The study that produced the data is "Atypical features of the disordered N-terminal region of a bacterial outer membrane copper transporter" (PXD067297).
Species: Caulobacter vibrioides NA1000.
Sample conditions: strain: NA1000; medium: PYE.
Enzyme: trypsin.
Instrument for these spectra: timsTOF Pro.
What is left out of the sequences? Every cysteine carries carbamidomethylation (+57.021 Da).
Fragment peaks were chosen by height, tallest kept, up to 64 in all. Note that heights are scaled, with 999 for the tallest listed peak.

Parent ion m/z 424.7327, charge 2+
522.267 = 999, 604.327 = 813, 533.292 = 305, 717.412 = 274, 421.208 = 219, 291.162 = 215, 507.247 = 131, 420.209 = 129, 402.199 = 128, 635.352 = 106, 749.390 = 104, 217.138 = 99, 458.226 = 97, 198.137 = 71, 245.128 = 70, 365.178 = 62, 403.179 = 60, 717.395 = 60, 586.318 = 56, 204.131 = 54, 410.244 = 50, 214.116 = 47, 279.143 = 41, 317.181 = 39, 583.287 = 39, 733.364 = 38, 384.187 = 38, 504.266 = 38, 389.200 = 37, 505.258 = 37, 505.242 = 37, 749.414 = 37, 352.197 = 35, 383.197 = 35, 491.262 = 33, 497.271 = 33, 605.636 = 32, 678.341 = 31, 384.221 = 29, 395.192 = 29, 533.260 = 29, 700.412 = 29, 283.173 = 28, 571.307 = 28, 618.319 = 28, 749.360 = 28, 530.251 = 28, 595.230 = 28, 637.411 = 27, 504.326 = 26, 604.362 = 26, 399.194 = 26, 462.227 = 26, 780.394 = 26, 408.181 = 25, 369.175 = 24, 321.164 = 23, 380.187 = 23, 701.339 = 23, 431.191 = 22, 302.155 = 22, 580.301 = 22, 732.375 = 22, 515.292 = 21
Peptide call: MLALESGK [very strong]
Modified residues: none
Mass error: +4.1 ppm
Explained intensity: 41%
Bonds covered: 6 of 7
Species: Caulobacter vibrioides
Stretches of unproven order: G7-K8
Matched peaks:
204.131  y(2)+
217.138  a(2)+
245.128  b(2)+
291.162  y(3)+
402.199  y(4)-H2O+
403.179  y(4)-NH3+
420.209  y(4)+
515.292  y(5)-H2O+
533.292  y(5)+
586.318  y(6)-H2O+
604.327  y(6)+
717.412  y(7)+